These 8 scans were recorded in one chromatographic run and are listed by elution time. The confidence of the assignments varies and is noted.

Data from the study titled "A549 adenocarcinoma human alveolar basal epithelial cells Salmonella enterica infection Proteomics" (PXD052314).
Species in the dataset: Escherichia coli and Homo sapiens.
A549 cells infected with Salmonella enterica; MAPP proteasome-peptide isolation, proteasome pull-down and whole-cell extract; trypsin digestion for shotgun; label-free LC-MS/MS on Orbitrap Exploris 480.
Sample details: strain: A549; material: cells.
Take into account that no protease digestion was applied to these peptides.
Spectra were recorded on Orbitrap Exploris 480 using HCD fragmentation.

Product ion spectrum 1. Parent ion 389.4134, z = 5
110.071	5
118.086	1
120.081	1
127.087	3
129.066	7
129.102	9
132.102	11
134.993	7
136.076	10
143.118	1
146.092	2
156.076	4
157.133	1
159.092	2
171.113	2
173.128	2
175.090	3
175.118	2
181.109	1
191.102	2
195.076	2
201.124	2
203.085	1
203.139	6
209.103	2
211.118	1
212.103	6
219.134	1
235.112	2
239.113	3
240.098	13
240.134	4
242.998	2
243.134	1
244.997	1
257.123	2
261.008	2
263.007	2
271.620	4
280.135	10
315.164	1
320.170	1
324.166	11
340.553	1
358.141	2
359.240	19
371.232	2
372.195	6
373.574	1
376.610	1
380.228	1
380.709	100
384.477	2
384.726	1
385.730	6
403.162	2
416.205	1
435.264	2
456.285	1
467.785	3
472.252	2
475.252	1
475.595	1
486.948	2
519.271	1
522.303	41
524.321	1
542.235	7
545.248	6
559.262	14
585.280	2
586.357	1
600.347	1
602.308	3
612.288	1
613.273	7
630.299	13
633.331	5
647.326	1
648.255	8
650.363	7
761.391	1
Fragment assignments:
  110.07 immonium H
  129.07 y2²⁺
  156.08 y1
  175.09 a2
  203.09 b2
  239.11 y2-H2O
  257.12 y2
  385.73 y7²⁺
  403.16 b4
  435.26 y8²⁺
  472.25 y4
  600.35 y5
Matches:
1) AMEAVKQGSATVGLKSKTH - 90%
Modified residues: none
Explained intensity: 9%
Source protein: Proteasome subunit alpha type-1 (PSMA1, P25786)
Location: 25-43
Taxon: Homo sapiens
Observed mass: 1942.031 Da

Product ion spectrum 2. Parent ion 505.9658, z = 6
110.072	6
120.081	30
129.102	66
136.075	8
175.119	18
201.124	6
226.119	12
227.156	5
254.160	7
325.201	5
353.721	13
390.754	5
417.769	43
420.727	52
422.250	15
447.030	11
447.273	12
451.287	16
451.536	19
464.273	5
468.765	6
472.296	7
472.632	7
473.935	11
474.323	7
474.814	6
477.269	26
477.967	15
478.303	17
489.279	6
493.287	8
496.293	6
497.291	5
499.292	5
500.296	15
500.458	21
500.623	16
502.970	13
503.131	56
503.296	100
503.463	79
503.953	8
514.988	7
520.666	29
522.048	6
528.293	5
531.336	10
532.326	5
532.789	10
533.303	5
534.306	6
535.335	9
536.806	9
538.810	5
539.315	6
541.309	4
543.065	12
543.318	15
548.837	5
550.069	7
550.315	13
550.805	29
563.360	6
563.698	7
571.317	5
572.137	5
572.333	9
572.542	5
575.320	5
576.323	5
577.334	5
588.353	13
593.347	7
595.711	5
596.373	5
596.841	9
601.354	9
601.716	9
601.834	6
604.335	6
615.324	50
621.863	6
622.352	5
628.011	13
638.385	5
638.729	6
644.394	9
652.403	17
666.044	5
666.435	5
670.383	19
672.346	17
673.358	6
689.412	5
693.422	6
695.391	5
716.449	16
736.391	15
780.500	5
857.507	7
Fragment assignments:
  120.08 immonium F
  136.08 immonium Y
  175.12 y1
  254.16 b2
  325.20 internal RAP
  353.72 y5²⁺
  417.77 y6²⁺
  420.73 b7²⁺
  464.27 b4-NH3
  477.27 b8²⁺
  477.97 y11³⁺
  478.30 y11³⁺ isotope
  502.97 precursor-H2O⁶⁺
  503.13 precursor-NH3⁶⁺
  503.30 precursor-NH3⁶⁺ isotope
  503.46 precursor-NH3⁶⁺ 2nd isotope
  520.67 y12³⁺
  531.34 y8²⁺
  532.33 internal LYVR
  550.81 b9²⁺
  563.36 y13³⁺
  563.70 y13³⁺ isotope
  576.32 y4-NH3
  588.35 y9²⁺
  593.35 y4
  615.32 b10²⁺
  644.39 y15³⁺
  652.40 y10²⁺
  672.35 b11²⁺
  689.41 y5-NH3
  693.42 y16³⁺
  695.39 b17³⁺
  716.45 y11²⁺
  736.39 b12²⁺
  780.50 y12²⁺
Matches:
1) PRRAPFDLFENKKKKNNIKLYVRR - 99%
Modified residues: none
Explained intensity: 56%
Observed mass: 3029.751 Da

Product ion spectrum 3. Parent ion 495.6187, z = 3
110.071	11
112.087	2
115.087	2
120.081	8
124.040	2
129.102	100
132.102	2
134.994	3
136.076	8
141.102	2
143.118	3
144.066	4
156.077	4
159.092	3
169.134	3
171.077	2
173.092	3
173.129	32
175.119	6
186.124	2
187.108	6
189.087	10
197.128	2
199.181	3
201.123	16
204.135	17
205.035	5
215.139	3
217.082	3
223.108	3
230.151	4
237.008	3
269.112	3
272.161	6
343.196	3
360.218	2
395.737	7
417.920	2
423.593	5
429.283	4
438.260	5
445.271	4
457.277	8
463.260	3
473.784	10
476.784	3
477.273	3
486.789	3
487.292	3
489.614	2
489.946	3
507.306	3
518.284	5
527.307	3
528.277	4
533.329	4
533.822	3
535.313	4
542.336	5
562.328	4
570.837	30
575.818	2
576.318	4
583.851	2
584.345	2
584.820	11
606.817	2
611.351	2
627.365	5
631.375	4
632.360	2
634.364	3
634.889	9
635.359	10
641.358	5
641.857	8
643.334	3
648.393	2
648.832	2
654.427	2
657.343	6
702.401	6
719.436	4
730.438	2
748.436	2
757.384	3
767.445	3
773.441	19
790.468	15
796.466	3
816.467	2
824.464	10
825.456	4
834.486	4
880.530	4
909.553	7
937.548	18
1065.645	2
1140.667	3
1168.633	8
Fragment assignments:
  112.09 immonium R-NH3
  173.09 b3²⁺
  186.12 y2-H2O
  187.11 y2-NH3
  189.09 a2
  204.14 y2
  217.08 b2
  423.59 y12³⁺
  429.28 y8²⁺
  457.28 y13³⁺
  489.61 precursor-H2O³⁺
  489.95 precursor-NH3³⁺
  528.28 b10²⁺
  533.33 y10-H2O²⁺
  533.82 y10-NH3²⁺
  542.34 y10²⁺
  562.33 y11-NH3²⁺
  570.84 y11²⁺
  575.82 b11-H2O²⁺
  584.82 b11²⁺
  632.36 b12-H2O²⁺
  634.89 y12²⁺
  641.36 b12²⁺
  1065.65 y10-H2O
  1140.67 y11
  1168.63 b11
Matches:
1) DTKGPEIRTGLIKG - 99%
Modified residues: none
Explained intensity: 25%
Source protein: Pyruvate kinase PKM (PKM, P14618)
Location: 113-126
Taxon: Homo sapiens
Observed mass: 1483.834 Da
Probable co-eluting peptide: TVAAIFRGR/2 at m/z 495.80, with y1 175.12, b2 201.12, b3 272.16, b4 343.20, y4 535.31, y5 648.39, y6 719.44, y7 790.47

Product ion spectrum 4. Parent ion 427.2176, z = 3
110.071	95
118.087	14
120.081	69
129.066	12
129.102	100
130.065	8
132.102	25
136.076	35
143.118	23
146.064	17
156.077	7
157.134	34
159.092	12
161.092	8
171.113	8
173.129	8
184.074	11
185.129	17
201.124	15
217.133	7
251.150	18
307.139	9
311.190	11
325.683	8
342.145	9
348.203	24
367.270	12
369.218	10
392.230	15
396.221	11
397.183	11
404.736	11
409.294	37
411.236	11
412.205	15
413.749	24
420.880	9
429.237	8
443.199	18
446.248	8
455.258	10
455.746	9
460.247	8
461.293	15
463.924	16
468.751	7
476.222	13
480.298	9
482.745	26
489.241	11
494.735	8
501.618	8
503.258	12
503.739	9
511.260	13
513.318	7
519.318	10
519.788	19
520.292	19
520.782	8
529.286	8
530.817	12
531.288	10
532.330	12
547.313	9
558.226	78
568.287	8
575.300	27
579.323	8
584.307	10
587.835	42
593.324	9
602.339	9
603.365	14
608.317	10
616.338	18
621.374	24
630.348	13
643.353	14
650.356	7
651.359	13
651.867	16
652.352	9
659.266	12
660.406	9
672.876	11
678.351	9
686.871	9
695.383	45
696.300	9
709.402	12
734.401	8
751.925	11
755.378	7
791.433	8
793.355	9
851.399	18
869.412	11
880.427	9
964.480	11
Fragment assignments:
  110.07 immonium H
  156.08 b3-NH3²⁺
  161.09 y2
  311.19 y6²⁺
  411.24 y4
  443.20 b4
  494.74 b9-H2O²⁺
  503.74 b9²⁺
  558.23 b5
  621.37 y6
  851.40 b8-H2O
  869.41 b8
Matches:
1) NRGDDTPLHLAA - 99%
Modified residues: none
Explained intensity: 18%
Source protein: Scaffold protein ILK (ILK, Q13418)
Location: 64-75
Taxon: Homo sapiens
Observed mass: 1278.631 Da

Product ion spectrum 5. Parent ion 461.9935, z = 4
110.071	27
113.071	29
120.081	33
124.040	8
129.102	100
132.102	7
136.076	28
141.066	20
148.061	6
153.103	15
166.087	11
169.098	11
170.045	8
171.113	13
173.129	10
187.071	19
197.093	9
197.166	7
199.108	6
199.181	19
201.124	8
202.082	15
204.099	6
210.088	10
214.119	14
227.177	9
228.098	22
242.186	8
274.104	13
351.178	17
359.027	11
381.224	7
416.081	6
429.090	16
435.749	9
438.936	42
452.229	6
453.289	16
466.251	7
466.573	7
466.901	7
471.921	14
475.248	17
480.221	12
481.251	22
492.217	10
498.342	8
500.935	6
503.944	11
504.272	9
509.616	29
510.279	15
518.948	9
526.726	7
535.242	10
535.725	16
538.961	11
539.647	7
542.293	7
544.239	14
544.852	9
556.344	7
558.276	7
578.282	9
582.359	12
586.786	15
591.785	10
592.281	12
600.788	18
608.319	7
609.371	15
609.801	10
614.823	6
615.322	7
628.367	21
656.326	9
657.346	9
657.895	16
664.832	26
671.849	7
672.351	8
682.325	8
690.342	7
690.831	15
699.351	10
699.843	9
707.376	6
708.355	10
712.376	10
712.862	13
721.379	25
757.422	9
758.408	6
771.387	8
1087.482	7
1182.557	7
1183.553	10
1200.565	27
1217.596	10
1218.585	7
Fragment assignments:
  110.07 immonium H
  136.08 immonium Y
  187.07 y2-NH3
  197.09 b2-NH3
  204.10 y2
  214.12 b2
  274.10 y3-NH3
  351.18 b3
  452.23 a4
  480.22 b4
  481.25 b12³⁺
  492.22 b8-NH3²⁺
  518.95 b13³⁺
  535.24 b9-H2O²⁺
  535.73 b9-NH3²⁺
  544.24 b9²⁺
  591.79 b10-H2O²⁺
  592.28 b10-NH3²⁺
  600.79 b10²⁺
  608.32 b5
  628.37 y6-NH3
  656.33 b11-NH3²⁺
  664.83 b11²⁺
  712.38 b12-H2O²⁺
  712.86 b12-NH3²⁺
  721.38 b12²⁺
  771.39 b6
  1087.48 b9
  1182.56 b10-H2O
  1183.55 b10-NH3
  1200.57 b10
Matches:
1) VNHEKYDNSLKIISNA - 99%
Modified residues: none
Explained intensity: 33%
Source protein: Glyceraldehyde-3-phosphate dehydrogenase (GAPDH, P04406)
Location: 135-150
Taxon: Homo sapiens
Observed mass: 1843.945 Da

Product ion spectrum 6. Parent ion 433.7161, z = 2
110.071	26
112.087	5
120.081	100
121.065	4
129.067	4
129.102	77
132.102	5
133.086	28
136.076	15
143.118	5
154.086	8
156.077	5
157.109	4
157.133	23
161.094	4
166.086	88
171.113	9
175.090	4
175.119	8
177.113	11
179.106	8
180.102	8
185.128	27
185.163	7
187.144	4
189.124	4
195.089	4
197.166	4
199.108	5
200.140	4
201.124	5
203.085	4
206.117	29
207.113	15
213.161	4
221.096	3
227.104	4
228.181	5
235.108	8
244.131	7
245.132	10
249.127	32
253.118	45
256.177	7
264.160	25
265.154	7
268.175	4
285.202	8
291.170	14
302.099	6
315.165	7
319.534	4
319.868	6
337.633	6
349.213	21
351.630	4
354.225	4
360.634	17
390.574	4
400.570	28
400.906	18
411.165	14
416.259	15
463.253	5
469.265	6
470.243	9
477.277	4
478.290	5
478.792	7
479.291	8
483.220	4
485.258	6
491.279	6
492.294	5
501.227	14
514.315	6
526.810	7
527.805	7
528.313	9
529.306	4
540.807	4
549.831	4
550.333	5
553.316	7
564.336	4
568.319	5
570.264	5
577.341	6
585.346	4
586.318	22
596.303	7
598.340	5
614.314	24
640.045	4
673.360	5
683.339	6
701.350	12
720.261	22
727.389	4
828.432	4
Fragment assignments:
  120.08 immonium F
  166.09 y1
  200.14 b2
  235.11 y2-H2O
  253.12 y2
  302.10 internal DEG
  315.17 b3
  483.22 b5-H2O
  501.23 b5
  586.32 a6
  596.30 b6-H2O
  614.31 b6
  683.34 b7-H2O
  701.35 b7
Matches:
1) KADEGISF - 98%
Modified residues: none
Explained intensity: 30%
Source protein: Peroxiredoxin-1 (PRDX1, Q06830)
Location: 120-127
Taxon: Homo sapiens
Observed mass: 865.418 Da

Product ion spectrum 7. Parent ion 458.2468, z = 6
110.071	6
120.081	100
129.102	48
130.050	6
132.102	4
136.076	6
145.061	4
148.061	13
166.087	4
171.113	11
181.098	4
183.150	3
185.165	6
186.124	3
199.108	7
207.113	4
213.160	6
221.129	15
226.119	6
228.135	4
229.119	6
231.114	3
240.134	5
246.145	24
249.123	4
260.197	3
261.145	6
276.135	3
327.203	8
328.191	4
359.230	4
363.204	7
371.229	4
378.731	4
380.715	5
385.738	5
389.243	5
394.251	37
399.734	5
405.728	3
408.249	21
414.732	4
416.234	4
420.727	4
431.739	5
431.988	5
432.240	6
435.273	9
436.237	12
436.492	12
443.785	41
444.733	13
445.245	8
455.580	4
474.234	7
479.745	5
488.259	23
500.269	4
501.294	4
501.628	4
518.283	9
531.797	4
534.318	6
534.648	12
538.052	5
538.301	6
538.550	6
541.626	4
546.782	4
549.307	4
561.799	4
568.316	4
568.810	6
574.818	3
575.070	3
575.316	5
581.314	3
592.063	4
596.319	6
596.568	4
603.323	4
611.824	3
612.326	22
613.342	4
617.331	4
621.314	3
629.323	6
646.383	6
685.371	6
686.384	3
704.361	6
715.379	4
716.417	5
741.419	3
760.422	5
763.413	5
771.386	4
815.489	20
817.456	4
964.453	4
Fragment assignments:
  120.08 immonium F
  130.05 y1-H2O
  148.06 y1
  171.11 a2
  181.10 b2-H2O
  199.11 b2
  261.15 y2
  371.23 y3-H2O
  380.72 y6²⁺
  389.24 y3
  416.23 y7²⁺
  474.23 b4
  479.75 y9-NH3²⁺
  488.26 y9²⁺
  500.27 y4-H2O
  518.28 y4
  541.63 b14³⁺
  561.80 y10²⁺
  596.32 b10-H2O²⁺
  646.38 y5
  704.36 y13²⁺
  760.42 y6
Matches:
1) PTFQFFKKGQKVGEFSGANKEKLE - 99%
Modified residues: none
Explained intensity: 30%
Source protein: Thioredoxin (TXN, P10599)
Location: 75-98
Taxon: Homo sapiens
Observed mass: 2743.437 Da

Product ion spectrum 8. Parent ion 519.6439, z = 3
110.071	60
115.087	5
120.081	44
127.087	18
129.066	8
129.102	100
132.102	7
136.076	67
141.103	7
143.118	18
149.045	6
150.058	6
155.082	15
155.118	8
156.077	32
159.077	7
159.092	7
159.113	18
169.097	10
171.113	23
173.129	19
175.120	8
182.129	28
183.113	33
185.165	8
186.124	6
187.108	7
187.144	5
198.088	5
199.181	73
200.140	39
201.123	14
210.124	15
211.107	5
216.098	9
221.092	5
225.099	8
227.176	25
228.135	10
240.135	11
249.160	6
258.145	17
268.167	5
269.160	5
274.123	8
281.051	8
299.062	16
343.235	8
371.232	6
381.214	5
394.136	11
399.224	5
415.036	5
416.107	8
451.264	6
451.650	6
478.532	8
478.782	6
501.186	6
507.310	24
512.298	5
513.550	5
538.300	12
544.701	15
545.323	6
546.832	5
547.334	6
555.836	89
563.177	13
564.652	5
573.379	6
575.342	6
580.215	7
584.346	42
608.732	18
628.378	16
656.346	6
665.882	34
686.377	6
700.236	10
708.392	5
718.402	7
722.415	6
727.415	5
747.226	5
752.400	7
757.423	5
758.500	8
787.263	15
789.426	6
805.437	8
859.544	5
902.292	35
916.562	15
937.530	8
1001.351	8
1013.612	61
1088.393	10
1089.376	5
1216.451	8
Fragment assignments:
  136.08 immonium Y
  175.12 y1
  198.09 internal GTG-H2O
  199.18 a2
  216.10 internal GTG
  227.18 b2
  343.24 internal KTL
  371.23 y7-NH3²⁺
  507.31 y10²⁺
  538.30 internal PPGTGK
  546.83 y11-H2O²⁺
  547.33 y11-H2O²⁺ isotope
  555.84 y11²⁺
  573.38 y5
  575.34 y12-H2O²⁺
  584.35 y12²⁺
  665.88 y13²⁺
  722.42 y14²⁺
  758.50 y7
  859.54 y8
  916.56 y9
  1013.61 y10
Matches:
1) LLYGPPGTGKTLLAR - 50%
2) LLYGPPGTGKTLIAR - 50%
The I/L forms fit the peaks equally well.
Observed mass: 1555.910 Da